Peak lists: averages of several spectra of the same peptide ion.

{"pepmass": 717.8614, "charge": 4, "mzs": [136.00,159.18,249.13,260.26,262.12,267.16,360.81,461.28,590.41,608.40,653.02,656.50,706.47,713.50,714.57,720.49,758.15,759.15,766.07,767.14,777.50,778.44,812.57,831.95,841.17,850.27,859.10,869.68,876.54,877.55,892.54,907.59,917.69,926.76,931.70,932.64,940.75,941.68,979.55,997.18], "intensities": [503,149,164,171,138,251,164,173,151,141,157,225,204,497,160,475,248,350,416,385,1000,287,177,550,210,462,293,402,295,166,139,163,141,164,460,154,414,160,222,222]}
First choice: EHNQVAEVFIHIDPSYLVGPTM[Oxidation]DLK (near certain)
Calculated monoisotopic mass: 2867.4164 Da
Cleavages seen: 10 of 24
Order not fixed by the main ion series: E1-H2, N3-V5, A6-V8, F9-H11, I12-S15, P20-D23, L24-K25
Annotation: 777.50 = y7; 136.00 = imm(Y); 713.50 = parent-H2O++++; 720.49 = y6; 931.70 = b16-H2O++; 940.75 = b16++; 876.54 = y8; 859.10 = b15++; 778.44 = y7 iso1; 267.16 = b2; 758.15 = b13-H2O++; 997.18 = b17++; 260.26 = y2; 877.55 = y8 iso1; 249.13 = b2-H2O; 360.81 = y6++; 907.59 = b8; 653.02 = b11++; 590.41 = b5-H2O; 608.40 = b5

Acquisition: The origin of the sample is Zea mays. The experiment used HCD for fragmentation. Fragment masses are of low resolution, good to about 0.5 m/z.